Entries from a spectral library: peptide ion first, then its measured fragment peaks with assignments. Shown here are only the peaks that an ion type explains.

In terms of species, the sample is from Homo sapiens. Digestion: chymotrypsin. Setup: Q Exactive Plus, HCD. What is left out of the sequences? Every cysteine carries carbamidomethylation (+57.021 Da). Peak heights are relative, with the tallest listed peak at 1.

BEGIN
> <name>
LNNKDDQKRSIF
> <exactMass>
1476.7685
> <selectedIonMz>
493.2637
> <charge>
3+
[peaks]
(120.081,0.906)[imm(F)] (166.086,0.744)[y1] (211.107,0.161)[b2-NH3] (228.133,0.253)[b2] (380.726,0.374)[y6-H2O++] (381.220,0.373)[y6-NH3++]
(389.732,0.296)[y6++] (455.567,0.140)[y11+++] (487.262,0.199)[precursor-H2O+++] (487.590,0.172)[precursor-NH3+++] (522.309,0.181)[y4] (568.806,0.242)[y9++]
(591.797,0.255)[b10-NH3++] (600.307,0.321)[b10++] (617.313,0.232)[y10-NH3++] (625.828,0.555)[y10++] (650.402,0.144)[y5] (674.336,0.573)[y11-NH3++]
(682.848,1.000)[y11++] (700.322,0.222)[b6] (778.458,0.140)[y6] (893.489,0.153)[y7] (1008.516,0.291)[y8]
END
Conf.: high, 99%

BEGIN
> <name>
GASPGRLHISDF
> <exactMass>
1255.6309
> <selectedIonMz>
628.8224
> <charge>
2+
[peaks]
(101.071,0.255)[a2] (110.071,0.461)[imm(H)] (120.081,0.536)[imm(F)] (129.066,0.401)[b2] (166.086,0.531)[y1] (203.066,0.330)[int SD]
(216.098,0.333)[b3] (281.112,0.341)[y2] (368.145,0.192)[y3] (388.711,1.000)[b8++] (445.254,0.432)[b9++] (488.769,0.373)[b10++]
(521.277,0.756)[y9++] (537.276,0.140)[b11-H2O++] (546.283,0.509)[b11++] (555.789,0.212)[y10-H2O++] (561.325,0.149)[int PGRLH] (564.792,0.366)[y10++]
(619.819,0.166)[precursor-H2O++] (620.313,0.202)[precursor-NH3++] (639.357,0.148)[b7] (776.414,0.925)[b8] (861.509,0.196)[a9] (889.498,0.317)[b9]
(944.494,0.139)[y8] (1041.545,0.705)[y9] (1128.577,0.137)[y10]
END
Conf.: high, 99%